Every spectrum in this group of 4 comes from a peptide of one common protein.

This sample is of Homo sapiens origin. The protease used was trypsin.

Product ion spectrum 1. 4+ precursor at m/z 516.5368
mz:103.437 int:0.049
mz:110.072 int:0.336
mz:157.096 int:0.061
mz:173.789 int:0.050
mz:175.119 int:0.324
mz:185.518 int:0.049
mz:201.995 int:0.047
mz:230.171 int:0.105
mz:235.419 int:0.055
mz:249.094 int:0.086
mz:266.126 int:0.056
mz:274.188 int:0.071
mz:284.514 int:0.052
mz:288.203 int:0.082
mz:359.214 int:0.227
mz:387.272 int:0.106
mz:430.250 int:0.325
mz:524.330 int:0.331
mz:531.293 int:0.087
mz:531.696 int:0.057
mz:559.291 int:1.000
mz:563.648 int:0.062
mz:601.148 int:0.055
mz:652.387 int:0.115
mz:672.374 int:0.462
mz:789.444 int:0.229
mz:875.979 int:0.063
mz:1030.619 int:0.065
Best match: (+229.16)-EAELLTM(+15.99)LQHQHIVR
Conf.: 0.99
Labelled peaks: 110.072 = imm H; 175.119 = y1; 230.171 = whole tag; 266.126 = internal QH; 274.188 = y2; 359.214 = b1; 387.272 = y3; 430.250 = b2; 524.330 = y4; 531.293 = a3; 559.291 = b3; 652.387 = y5; 672.374 = b4; 789.444 = y6

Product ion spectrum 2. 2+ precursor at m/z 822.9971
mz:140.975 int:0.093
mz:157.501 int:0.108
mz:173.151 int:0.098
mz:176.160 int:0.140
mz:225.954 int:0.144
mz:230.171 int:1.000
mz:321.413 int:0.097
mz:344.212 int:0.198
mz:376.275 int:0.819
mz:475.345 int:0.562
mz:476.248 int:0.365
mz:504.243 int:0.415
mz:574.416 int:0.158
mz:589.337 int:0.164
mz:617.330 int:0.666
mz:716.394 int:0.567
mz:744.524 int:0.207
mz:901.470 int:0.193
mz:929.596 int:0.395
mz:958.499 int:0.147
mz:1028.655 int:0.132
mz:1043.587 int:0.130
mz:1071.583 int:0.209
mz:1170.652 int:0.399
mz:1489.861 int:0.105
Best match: (+229.16)-NC(+57.02)LVGQGLVVK(+229.16)
Conf.: 0.99
Labelled peaks: 230.171 = whole tag; 344.212 = b1; 376.275 = y1; 475.345 = y2; 476.248 = a2; 504.243 = b2; 574.416 = y3; 589.337 = a3; 617.330 = b3; 716.394 = b4; 744.524 = y5; 901.470 = b6; 929.596 = y7; 958.499 = b7; 1028.655 = y8; 1043.587 = a8; 1071.583 = b8; 1170.652 = b9

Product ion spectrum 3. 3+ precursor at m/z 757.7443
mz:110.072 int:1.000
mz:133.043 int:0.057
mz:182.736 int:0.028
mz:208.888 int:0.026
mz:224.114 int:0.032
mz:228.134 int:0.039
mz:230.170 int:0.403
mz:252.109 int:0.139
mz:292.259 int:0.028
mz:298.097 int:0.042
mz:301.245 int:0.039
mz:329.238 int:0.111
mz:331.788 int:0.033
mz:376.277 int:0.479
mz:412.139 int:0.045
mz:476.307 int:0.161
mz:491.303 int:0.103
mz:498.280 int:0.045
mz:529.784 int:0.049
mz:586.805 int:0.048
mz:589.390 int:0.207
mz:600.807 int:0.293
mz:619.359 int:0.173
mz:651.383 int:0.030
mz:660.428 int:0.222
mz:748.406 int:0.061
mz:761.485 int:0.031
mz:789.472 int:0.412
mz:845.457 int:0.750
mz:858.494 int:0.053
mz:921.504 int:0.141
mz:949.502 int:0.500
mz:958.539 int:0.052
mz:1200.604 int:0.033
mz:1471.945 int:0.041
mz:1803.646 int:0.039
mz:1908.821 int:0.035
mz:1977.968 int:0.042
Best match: (+229.16)-VFLAEC(+57.02)HNLLPEQDK(+229.16)
Conf.: 0.99
Labelled peaks: 110.072 = imm H; 133.043 = imm C(cam); 224.114 = internal HN-CO; 228.134 = internal NL; 230.170 = whole tag; 252.109 = internal HN; 298.097 = internal C(+57.02)H; 301.245 = a1; 329.238 = b1; 376.277 = y1; 412.139 = internal C(+57.02)HN; 476.307 = b2; 491.303 = y2; 589.390 = b3; 600.807 = b8++; 619.359 = y3; 660.428 = b4; 748.406 = y4; 789.472 = b5; 845.457 = y5; 921.504 = a6; 949.502 = b6; 958.539 = y6; 1200.604 = b8

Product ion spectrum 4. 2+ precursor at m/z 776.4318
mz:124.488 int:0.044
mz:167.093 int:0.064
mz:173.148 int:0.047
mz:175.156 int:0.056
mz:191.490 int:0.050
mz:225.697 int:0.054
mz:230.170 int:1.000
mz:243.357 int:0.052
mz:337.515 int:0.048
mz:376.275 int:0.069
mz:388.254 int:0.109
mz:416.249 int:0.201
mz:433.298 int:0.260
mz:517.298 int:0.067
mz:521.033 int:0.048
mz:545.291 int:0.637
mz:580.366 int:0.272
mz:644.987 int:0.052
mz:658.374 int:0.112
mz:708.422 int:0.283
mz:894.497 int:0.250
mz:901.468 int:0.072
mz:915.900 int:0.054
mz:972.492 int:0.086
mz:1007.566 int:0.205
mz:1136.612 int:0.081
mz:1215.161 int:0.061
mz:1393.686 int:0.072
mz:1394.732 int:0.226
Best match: (+229.16)-WELGEGAFGK(+229.16)
Conf.: 0.99
Labelled peaks: 230.170 = whole tag; 376.275 = y1; 388.254 = a1; 416.249 = b1; 433.298 = y2; 517.298 = a2; 545.291 = b2; 580.366 = y3; 658.374 = b3; 708.422 = y5; 894.497 = y7; 901.468 = b6; 972.492 = b7; 1007.566 = y8; 1136.612 = y9

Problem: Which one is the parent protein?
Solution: High affinity nerve growth factor receptor (NTRK1, P04629).

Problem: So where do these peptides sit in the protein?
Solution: WELGEGAFGK (514-523), VFLAECHNLLPEQDK (524-538), EAELLTMLQHQHIVR (560-574), NCLVGQGLVVK (655-665).

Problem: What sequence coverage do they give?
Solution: 51 of 796 amino acid residues (6%).